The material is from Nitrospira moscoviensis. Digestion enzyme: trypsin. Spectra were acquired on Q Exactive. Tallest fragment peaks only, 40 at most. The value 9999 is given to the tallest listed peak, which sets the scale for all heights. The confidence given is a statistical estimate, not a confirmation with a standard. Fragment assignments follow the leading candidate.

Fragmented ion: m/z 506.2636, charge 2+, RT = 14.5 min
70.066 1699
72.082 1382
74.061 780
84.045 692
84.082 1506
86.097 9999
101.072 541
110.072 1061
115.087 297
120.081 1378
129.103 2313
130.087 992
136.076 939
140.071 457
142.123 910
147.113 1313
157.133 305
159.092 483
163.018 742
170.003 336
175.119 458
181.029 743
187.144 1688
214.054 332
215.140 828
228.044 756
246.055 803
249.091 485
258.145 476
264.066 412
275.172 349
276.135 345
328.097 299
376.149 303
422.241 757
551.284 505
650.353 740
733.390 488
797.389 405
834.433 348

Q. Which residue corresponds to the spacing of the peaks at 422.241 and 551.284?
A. Difference 129.043, in line with glutamate (E) (residue mass 129.043).

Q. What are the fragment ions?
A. y1+ (147.113); y2+ (275.172); y3+ (422.241); y4+ (551.284); y5+ (650.353); y6+ (797.389); b2+ (215.140); y1-H2O+ (129.103); y1-NH3+ (130.087); y2-NH3+ (258.145); y6-CH4SO+ (733.390); y7-CH4SO+ (834.433); a2+ (187.144); internal TM[+15.9949] (249.091); internal FQ (276.135); immonium V (72.082); immonium T (74.061); immonium E-H2O (84.045); immonium K-NH3 (84.082); immonium L/I (86.097); immonium Q (101.072); immonium F (120.081)

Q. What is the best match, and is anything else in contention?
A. ITM[+15.9949]VEFQK
Estimated probability: 99%
Close rivals: none close

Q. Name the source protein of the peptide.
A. Band 7 domain-containing protein (NITMOv2_1147, A0A0K2G9F0), residues 201 to 208.

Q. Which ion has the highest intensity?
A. What appears at m/z 86.097 is immonium L/I, namely the immonium ion of leucine or isoleucine.

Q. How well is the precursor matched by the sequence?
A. Against the calculated m/z of 506.2626, the error is +2.0 ppm.